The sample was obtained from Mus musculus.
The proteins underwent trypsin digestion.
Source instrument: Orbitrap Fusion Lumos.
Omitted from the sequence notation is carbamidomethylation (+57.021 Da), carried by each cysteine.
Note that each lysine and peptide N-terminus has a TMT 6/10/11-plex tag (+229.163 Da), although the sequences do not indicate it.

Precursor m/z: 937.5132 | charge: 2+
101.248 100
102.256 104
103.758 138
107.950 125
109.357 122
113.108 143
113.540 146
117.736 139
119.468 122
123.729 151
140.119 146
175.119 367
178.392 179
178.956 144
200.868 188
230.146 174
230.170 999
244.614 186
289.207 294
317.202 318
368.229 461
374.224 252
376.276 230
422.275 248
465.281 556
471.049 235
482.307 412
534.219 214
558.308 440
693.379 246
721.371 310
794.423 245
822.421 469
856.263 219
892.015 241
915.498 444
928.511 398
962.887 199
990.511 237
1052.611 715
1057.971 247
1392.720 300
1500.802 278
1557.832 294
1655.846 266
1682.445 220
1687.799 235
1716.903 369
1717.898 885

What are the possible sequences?
SGPSYTPATSITPPIR
Match probability: 0.99
Runners-up: none close

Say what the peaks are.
{"tag ion": 230.170, "y10": 1052.611, "y4-NH3": 465.281, "b6": 822.421, "y3-NH3": 368.229, "b4": 558.308, "y4": 482.307, "parent-H2O²⁺": 928.511, "y1": 175.119, "b1": 317.202, "b5": 721.371, "b12": 1392.720, "a1": 289.207, "y15": 1557.832, "y14": 1500.802, "b2": 374.224, "y13-H2O²⁺": 693.379, "a6": 794.423, "b8": 990.511}

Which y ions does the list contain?
y1, y4, y10, y14 and y15.

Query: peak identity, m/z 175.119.
At m/z 175.119 the ion is y1, which denotes the last residue (R), charge 1+.